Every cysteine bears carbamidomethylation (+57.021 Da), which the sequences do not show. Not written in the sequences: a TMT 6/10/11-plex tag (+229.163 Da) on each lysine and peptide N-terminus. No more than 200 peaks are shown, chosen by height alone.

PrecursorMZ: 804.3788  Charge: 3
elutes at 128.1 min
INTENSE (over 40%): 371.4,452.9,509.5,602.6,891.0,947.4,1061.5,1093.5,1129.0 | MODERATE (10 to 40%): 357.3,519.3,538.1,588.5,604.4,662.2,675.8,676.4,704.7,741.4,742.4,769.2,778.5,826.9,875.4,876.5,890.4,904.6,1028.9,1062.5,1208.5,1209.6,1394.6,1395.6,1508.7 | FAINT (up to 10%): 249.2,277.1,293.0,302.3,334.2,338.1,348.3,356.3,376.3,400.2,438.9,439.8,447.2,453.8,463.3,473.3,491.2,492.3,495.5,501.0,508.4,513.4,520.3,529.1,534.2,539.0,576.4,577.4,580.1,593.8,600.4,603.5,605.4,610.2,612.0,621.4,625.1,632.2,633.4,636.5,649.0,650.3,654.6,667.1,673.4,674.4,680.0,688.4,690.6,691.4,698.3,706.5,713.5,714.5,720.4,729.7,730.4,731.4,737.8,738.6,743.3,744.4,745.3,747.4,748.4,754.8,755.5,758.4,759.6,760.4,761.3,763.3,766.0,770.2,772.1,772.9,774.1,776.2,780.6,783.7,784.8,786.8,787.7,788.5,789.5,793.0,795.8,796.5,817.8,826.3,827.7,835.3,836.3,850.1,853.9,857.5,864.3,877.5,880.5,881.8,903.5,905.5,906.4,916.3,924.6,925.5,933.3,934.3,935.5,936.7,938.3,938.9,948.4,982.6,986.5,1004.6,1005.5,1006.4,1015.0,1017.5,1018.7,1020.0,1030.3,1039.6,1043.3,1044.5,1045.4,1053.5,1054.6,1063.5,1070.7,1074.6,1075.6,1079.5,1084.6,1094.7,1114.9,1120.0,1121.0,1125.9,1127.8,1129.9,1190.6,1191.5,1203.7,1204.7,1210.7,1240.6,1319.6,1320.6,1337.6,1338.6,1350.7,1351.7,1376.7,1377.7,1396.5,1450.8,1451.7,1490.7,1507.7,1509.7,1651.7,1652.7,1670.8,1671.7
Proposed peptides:
1. TCLHYLGEFGEDQIYEAH, secure
Modified residues: only the fixed ones
Monoisotopic mass: 2410.1103 Da
Error: +1.8 ppm
Observed mass: 2410.115 Da
Order taken from the database: T1-C2, A17-H18
Ion assignments: 338.1 is y3-H2O, 356.3 is y3, 371.4 is b4++, 452.9 is b5++, 463.3 is a2, 491.2 is b2, 492.3 is b2 iso1, 509.5 is b6++, 519.3 is y4, 520.3 is y4 iso1, 538.1 is b7++, 576.4 is a3, 602.6 is b8++, 604.4 is b3, 605.4 is b3 iso1, 632.2 is y5, 633.4 is y5 iso1, 675.8 is b9++, 704.7 is b10++, 741.4 is b4, 760.4 is y6, 769.2 is b11++, 826.3 is b12++, 875.4 is y7, 876.5 is a5, 890.4 is b13++, 904.6 is y15++ or b5, 947.4 is b14++, 1004.6 is y8, 1005.5 is y8 iso1, 1017.5 is b6, 1018.7 is b6 iso1, 1028.9 is b15++, 1044.5 is y9-NH3, 1045.4 is y9-NH3 iso1, 1061.5 is y9, 1062.5 is y9 iso1, 1093.5 is b16++, 1120.0 is b17-NH3++ or b17-H2O++, 1203.7 is b8, 1204.7 is b8 iso1, 1208.5 is y10, 1337.6 is y11, 1394.6 is y12, 1507.7 is y13, 1652.7 is y14-H2O

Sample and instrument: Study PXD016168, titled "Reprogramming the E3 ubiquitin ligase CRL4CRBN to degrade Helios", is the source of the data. Origin (species): Homo sapiens. Experimental condition: run type: fraction series; strain: Jurkat; material: cells; health: T-cell acute lymphoblastic leukemia cell line; time: 4 hours; tmt channels: vehicle (DMSO) x3, ALV1 1 µM, ALV2 1 µM; fraction: 7. Digest: trypsin. Fragmentation: CID; instrument: Orbitrap Fusion Lumos. MS2 resolution: low (0.5 m/z tolerance).